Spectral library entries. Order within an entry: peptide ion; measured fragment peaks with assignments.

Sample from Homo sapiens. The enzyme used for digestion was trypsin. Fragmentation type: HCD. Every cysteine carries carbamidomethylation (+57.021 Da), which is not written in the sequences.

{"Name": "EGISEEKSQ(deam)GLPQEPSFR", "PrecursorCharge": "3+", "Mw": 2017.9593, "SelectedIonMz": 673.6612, "mz": [1278.625,1246.602,1159.542,1158.578,1142.524,1141.540,1131.556,1119.545,1113.545,1086.534,1046.459,1030.520,1028.443,1027.473,1010.440,973.474,947.453,945.468,901.946,872.451,860.907,860.420,851.903,843.388,842.388,832.405,826.389,817.393,816.894,807.886,784.383,773.359,763.370,759.371,755.357,747.332,746.345,745.362,744.339,656.341,645.336,644.333,639.817,635.313,627.249,626.311,617.308,608.307,560.278,551.598,544.932,527.289,515.282,514.733,506.271,497.272,496.990,489.243,480.209,430.715,426.243,422.203,409.218,387.187,378.163,373.177,369.174,358.205,355.160,351.166,346.122,341.181,322.186,313.023,284.006,282.143,273.118,258.144,254.148,253.638,244.164,240.133,235.143,227.174,226.118,217.080,216.098,201.122,199.180,199.070,198.122,187.071,181.060,175.118,169.060,147.112,136.075,129.102,120.081,115.086], "RelativeIntensity": [6,2,11,2,2,8,2,7,4,4,11,9,10,2,2,4,5,2,7,4,7,100,2,4,4,2,8,35,31,2,4,6,21,6,4,6,7,4,2,7,9,7,4,30,3,5,2,2,8,6,4,5,11,2,56,2,2,4,5,74,10,13,2,4,2,4,6,5,17,2,4,2,3,2,4,2,19,4,6,4,2,4,4,4,24,2,13,4,7,7,5,9,2,7,5,5,6,12,8,4], "ann": ["","y11","b11","","b11-NH3","b11-H2O","a11","","","","b10","y9","b10-H2O","","","","","y17^2","","","","y7","y15-NH3^2","b8-H2O isotope","b8-H2O","","","y14^2 isotope","y14^2","y14-H2O^2","","b7","y6","","b7-H2O","","y6-NH3","y6-H2O","","","","","","y5","","","y5-H2O","","","","","","","b10-H2O^2","y4","","","y4-NH3","","y7^2","","y7-NH3^2","y3","b4","","","b4-H2O","","internal-PQE","","internal-SEE","","y2","","","b3-H2O","","internal-EK","","y4^2","","internal-EK-H2O","","","internal-PQ","internal-SE","","internal-IS","","internal-SE-H2O","internal-PQ-CO","b2","","y1","b2-H2O","","","","immonium F",""]}
P(correct): 0.99

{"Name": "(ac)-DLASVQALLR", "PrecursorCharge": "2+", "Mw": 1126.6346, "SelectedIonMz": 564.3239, "mz": [1067.094,985.146,913.592,896.564,857.520,840.502,839.533,788.427,787.405,786.484,785.526,727.364,699.452,636.630,615.419,600.383,583.365,546.304,516.730,500.765,472.330,467.759,429.202,411.192,401.293,394.097,369.819,346.976,342.169,304.902,299.174,288.206,287.419,271.130,268.655,253.120,244.815,243.134,227.177,225.124,214.120,205.548,199.181,198.040,197.131,186.124,183.113,175.119,171.996,169.098,156.712,147.113,142.297,137.228,136.076,133.086,130.050,129.102,128.235,128.108,120.081,113.127,110.072,106.804,103.533,102.055,101.071], "RelativeIntensity": [5,5,15,8,90,4,9,7,19,93,12,6,30,5,5,39,5,5,4,5,10,4,7,11,9,5,4,4,16,4,5,6,5,47,5,9,6,100,9,11,9,4,11,4,5,36,4,20,4,8,4,9,4,4,5,10,6,11,5,9,15,4,8,3,4,8,8], "ann": ["","","","","y8","y8-NH3","","","","y7","","b7","y6","","","y5","y5-NH3","","","","y4","","b4","b4-H2O","y3","","","","b3","","internal-VQA","y2","","b2","","b2-H2O","","a2","internal-LL","","","","internal-LL-CO","","","","","y1","","","","","","","","","a1","","","","","","","","","","immonium Q"]}
P(correct): 0.99

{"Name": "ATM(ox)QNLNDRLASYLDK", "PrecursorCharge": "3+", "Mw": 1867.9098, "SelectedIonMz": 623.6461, "mz": [1421.724,1403.693,1288.662,1275.636,1194.616,1161.594,1160.603,1159.553,1158.559,1048.513,1047.527,1031.541,1019.491,1012.525,1001.496,965.542,906.409,872.433,848.921,819.435,816.921,809.440,808.409,780.395,775.403,766.891,766.392,758.381,716.362,711.374,702.854,696.361,654.352,625.318,617.642,603.294,599.964,597.810,596.308,590.965,590.634,581.962,578.633,572.963,572.627,566.281,560.611,554.606,544.950,540.789,539.279,538.286,533.601,494.613,483.275,442.184,392.182,379.070,375.225,320.126,302.117,283.130,276.102,262.140,259.076,249.091,244.130,238.119,226.119,223.109,219.150,215.139,214.054,212.103,209.682,201.124,199.181,187.145,185.093,183.114,175.119,173.129,173.092,167.082,165.070,157.097,155.082,151.063,150.055,147.113,145.097,136.076,130.087,129.103,127.087,120.081,110.072,110.061,101.072,100.076], "RelativeIntensity": [4,10,4,10,4,13,4,8,7,11,5,4,4,4,4,7,4,4,63,4,57,8,9,12,100,79,22,4,46,86,14,15,43,21,10,10,11,30,14,7,4,11,19,14,5,16,8,17,15,13,8,10,9,4,14,8,4,4,22,10,12,8,17,70,14,7,10,4,16,4,8,8,18,5,28,13,10,11,8,4,7,5,36,14,10,7,10,5,7,60,46,39,31,51,16,21,19,12,13,32], "ann": ["","","","","y10","","","","","","","","","","","y8","","","y14^2","","y14-CH4SO^2","y7","","","y13^2","y13-NH3^2","y13-H2O^2","","","y12^2","y12-NH3^2","y6","y11^2","y5","parent-H2O^3","","y15^3","y10^2","","","","","","","","y14^3","","","","y9^2","","y4","","","y8^2","","internal-YLD","","y3","b3","b3-H2O","","internal-M(ox)Q","y2","","internal-TM(ox)","y2-H2O","","","","","","","","","","","","","","","","b2","","","","b2-H2O","","","y1","a2","immonium Y","y1-NH3","y1-H2O","","","","","immonium Q",""]}
P(correct): 0.99

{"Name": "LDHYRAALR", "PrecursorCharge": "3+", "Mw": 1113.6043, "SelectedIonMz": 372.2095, "mz": [854.414,853.418,827.417,732.416,712.388,655.351,647.318,645.357,631.381,592.808,569.358,560.340,546.288,539.243,522.302,512.794,508.262,506.278,501.268,493.253,492.758,492.262,483.751,467.254,457.779,448.745,443.754,436.221,435.241,430.278,417.245,400.219,393.215,391.699,384.731,375.225,374.079,366.209,357.068,356.071,355.070,351.866,345.866,334.514,332.146,331.198,328.510,322.835,296.172,293.693,288.203,286.010,285.135,285.009,275.208,271.176,258.170,253.093,235.119,235.083,234.144,229.118,225.099,218.150,203.103,201.123,199.144,187.642,187.108,185.129,185.092,183.113,175.119,173.128,173.092,171.149,171.113,167.093,159.113,158.092,157.134,157.097,156.076,155.082,147.113,143.118,136.076,133.043,130.086,129.102,129.066,120.081,116.071,115.087,114.092,113.071,112.087,110.072,102.055,101.071], "RelativeIntensity": [3,3,3,9,3,3,7,12,4,4,4,6,30,3,3,4,7,4,78,6,14,14,4,4,3,3,100,3,15,7,4,4,6,3,5,36,3,8,7,32,3,3,4,11,5,7,5,3,39,4,10,17,3,8,3,3,4,13,3,3,5,5,3,3,3,13,5,5,7,4,3,10,27,3,6,18,4,4,39,4,11,3,3,3,29,27,8,4,25,34,5,14,3,5,4,3,5,38,7,11], "ann": ["","","b7","y6-NH3","","","","","","","y5-NH3","","","","","","","","y8^2","","y8-NH3^2","y8-H2O^2","","","","","y7^2","","y7-NH3^2","y4","","","","","","y6^2","","parent-H2O^3","","","","","","y8^3","","","","","y7^3","y5^2","y2","","","","","y2-NH3","","","","","","b2","","","","a2","","","","","","","y1","","","","","","","y1-NH3","","","","","","","immonium Y","","","","","","","","","","immonium R-NH3","immonium H","",""]}
P(correct): 0.99

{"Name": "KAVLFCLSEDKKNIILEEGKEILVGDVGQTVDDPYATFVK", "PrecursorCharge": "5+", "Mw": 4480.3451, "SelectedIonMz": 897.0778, "mz": [1336.724,1280.198,1256.634,1255.614,1214.639,1183.609,1165.581,1164.593,1163.570,1154.570,1103.604,1066.579,1066.069,1055.503,1048.555,1001.537,981.541,943.511,940.473,937.534,937.029,928.506,924.517,912.493,891.824,891.513,882.474,880.493,853.802,853.459,832.465,825.451,823.949,815.434,799.417,792.315,768.401,767.418,728.397,719.385,710.882,710.384,679.338,580.277,565.335,559.359,494.297,415.196,413.230,412.293,393.250,385.209,332.161,299.205,287.134,285.156,281.197,272.123,270.108,269.124,261.124,252.098,249.123,246.180,243.134,233.129,228.135,227.175,226.119,215.139,215.103,213.160,213.087,212.103,201.124,200.139,199.181,187.108,186.087,185.165,185.092,183.149,183.113,175.119,173.129,171.113,169.061,159.091,157.083,155.118,147.113,143.118,136.076,130.086,129.102,129.066,120.081,110.072,102.055,101.071], "RelativeIntensity": [6,11,12,17,6,7,7,10,9,24,6,10,6,67,8,8,12,8,25,15,7,6,14,8,10,13,7,21,14,8,8,74,15,6,6,7,6,9,9,7,7,7,7,9,15,12,22,11,10,15,16,6,9,9,9,8,8,16,8,16,9,10,6,13,8,12,6,8,8,8,6,11,7,14,13,12,8,6,15,12,6,9,10,7,25,9,6,7,7,7,19,10,28,11,100,7,36,15,8,17], "ann": ["","","","y11","b21-NH3^2","","","","b10","y10","","b18^2 isotope","b18^2","y9","b9","b17^2","b26^3","","y8","","b16^2","b16-NH3^2","","","","","","b15^2","","b22^3","b7","y7","b14^2","b7-NH3","","","","b13^2","y6","b6","b12^2 isotope","b12^2","","internal-PYATF","y5","b5","y4","","y7^2","b4","y3","internal-LVGD","internal-PYA","b3","internal-GQT","internal-VGQ","b3-H2O","internal-VGD","","internal-GQT-H2O","internal-PY","","internal-TF","y2","internal-LE","internal-PY-CO","internal-NI","internal-II","","internal-LE-CO","internal-DV","internal-VL","internal-DP","","internal-LS","b2","internal-II-CO","internal-DV-CO","internal-GQ","internal-VL-CO","internal-DP-CO","","b2-NH3","","internal-LS-CO","internal-AV","","","","","y1","internal-AV-CO","immonium Y","y1-NH3","y1-H2O","","immonium F","","immonium E","immonium Q"]}
P(correct): 0.99